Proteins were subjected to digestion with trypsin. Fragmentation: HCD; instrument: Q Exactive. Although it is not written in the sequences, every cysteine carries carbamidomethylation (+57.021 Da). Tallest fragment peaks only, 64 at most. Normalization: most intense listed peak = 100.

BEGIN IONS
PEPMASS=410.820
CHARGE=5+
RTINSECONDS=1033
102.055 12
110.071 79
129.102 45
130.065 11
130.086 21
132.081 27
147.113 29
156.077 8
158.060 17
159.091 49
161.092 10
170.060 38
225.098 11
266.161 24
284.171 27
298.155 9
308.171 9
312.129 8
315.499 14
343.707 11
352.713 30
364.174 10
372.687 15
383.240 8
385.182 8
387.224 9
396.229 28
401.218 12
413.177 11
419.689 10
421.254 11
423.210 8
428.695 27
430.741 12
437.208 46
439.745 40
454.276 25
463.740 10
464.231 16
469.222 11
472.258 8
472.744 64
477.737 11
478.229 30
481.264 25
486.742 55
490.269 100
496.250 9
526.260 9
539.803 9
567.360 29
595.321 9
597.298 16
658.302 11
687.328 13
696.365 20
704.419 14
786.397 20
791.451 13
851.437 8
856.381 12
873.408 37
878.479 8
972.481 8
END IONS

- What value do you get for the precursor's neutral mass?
  M = (m/z − 1.00728) × 5 = 2049.064 Da.

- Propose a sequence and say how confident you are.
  {"WKKGEDEVVTSSHLAVHK": "99%"}

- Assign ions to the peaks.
  102.055 is immonium E, 110.071 is immonium H, 129.102 is y1-H2O, 130.086 is y1-NH3, 147.113 is y1, 159.091 is immonium W, 225.098 is internal-SH, 266.161 is y2-H2O, 284.171 is y2, 298.155 is b2-NH3, 308.171 is internal-AVH, 312.129 is internal-SSH, 352.713 is y6^2, 364.174 is b6-NH3^2, 372.687 is b6^2, 383.240 is y3, 387.224 is y7-H2O^2, 396.229 is y7^2, 413.177 is internal-TSSH, 421.254 is internal-HLAV, 428.695 is b7-NH3^2, 430.741 is y8-H2O^2, 437.208 is b7^2, 439.745 is y8^2, 454.276 is y4, 477.737 is b8-H2O^2, 478.229 is b8-NH3^2, 481.264 is y9-H2O^2, 486.742 is b8^2, 490.269 is y9^2, 539.803 is y10^2, 567.360 is y5, 704.419 is y6, 791.451 is y7, 856.381 is b7-NH3, 873.408 is b7, 878.479 is y8, 972.481 is b8

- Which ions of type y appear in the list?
  y1, y2, y3, y4, y5, y6, y7, y8, y9 and y10.